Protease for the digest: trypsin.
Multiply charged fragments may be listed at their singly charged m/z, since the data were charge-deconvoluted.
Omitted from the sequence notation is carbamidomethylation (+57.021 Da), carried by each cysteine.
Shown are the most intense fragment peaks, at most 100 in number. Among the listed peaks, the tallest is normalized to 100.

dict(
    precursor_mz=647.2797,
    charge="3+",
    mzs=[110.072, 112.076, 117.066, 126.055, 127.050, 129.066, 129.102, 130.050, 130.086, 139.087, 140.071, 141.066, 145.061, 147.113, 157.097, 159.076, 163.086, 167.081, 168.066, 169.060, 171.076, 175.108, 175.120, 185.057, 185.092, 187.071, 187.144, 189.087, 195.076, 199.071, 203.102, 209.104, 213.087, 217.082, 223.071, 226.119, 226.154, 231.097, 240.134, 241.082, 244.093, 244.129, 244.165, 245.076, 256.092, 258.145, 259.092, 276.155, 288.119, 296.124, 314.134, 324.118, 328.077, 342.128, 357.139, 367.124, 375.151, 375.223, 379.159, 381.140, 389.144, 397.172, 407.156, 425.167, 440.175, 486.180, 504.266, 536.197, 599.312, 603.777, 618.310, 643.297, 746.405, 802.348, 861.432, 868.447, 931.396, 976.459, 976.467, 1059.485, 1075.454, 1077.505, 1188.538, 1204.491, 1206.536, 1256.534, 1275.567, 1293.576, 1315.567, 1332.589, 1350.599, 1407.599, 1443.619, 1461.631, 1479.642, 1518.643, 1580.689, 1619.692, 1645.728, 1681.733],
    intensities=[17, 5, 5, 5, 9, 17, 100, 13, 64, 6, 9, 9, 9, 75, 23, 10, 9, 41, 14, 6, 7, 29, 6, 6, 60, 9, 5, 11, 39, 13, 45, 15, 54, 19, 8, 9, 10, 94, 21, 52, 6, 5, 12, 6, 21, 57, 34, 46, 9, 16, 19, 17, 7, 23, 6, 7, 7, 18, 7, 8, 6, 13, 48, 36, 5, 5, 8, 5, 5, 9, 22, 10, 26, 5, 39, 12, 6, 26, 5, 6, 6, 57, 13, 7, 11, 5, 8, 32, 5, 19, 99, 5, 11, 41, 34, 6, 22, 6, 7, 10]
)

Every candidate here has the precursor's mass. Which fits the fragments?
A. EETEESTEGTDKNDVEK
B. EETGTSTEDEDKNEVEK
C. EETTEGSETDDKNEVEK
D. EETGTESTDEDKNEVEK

Answer: C (EETTEGSETDDKNEVEK). Count of matched b and y ions: 6 for A, 10 for B, 17 for C and 13 for D.

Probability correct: 0.99
Explained peaks:
147.113 y1
276.155 y2
375.223 y3
504.266 y4
618.310 y5
746.405 y6
861.432 y7
976.459 y8
1077.505 y9
1206.536 y10
603.777 y10^2
1293.576 y11
1350.599 y12
1479.642 y13
1580.689 y14
1681.733 y15
259.092 b2
129.102 y1-H2O
130.086 y1-NH3
258.145 y2-H2O
1059.485 y9-H2O
1188.538 y10-H2O
1275.567 y11-H2O
1332.589 y12-H2O
1461.631 y13-H2O
241.082 b2-H2O
342.128 b3-H2O
231.097 a2
117.066 int GS-CO
127.050 int GS-H2O
145.061 int GS
159.076 int EG-CO
169.060 int EG-H2O
175.108 int TT-CO
185.092 int TT-H2O
187.071 int EG
189.087 int SE-CO
199.071 int SE-H2O
203.102 int TT
217.082 int SE
244.093 int NE
244.129 int DK
288.119 int TEG
375.151 int TEGS